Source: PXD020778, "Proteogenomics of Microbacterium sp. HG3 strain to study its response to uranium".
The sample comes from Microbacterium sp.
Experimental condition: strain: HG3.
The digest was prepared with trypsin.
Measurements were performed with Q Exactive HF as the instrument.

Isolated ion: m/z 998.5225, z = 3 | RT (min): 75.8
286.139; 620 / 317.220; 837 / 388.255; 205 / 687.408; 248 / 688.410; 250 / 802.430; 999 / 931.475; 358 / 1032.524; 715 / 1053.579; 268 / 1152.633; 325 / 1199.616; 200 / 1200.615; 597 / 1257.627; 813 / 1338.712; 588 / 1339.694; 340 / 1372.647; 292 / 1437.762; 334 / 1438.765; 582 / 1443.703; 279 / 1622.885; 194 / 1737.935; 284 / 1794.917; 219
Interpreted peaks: {"317.220": "y(3)", "388.255": "y(4)", "687.408": "y(7)", "802.430": "y(8)", "931.475": "y(9)", "1032.524": "y(10)", "1200.615": "y(12)", "1257.627": "y(13)", "1372.647": "y(14)", "1443.703": "y(15)", "1053.579": "b(10)", "1152.633": "b(11)", "1338.712": "b(13)", "1437.762": "b(14)", "286.139": "int EVG", "1438.765": "b(14) iso1"}
Likeliest peptide: VVVNAGERVEVGEVIADGPATEN(deam)GELALGK, high, 90%
Chemical formula: C128H213N35O47; Calculated monoisotopic mass: 2992.5353 Da; Backbone bonds with an ion: 14 of 29; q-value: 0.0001; Observed mass: 2992.546 Da; Stretches of unproven order: V1-E10, G12-E13, P19-A20, G24-L26, L28-K30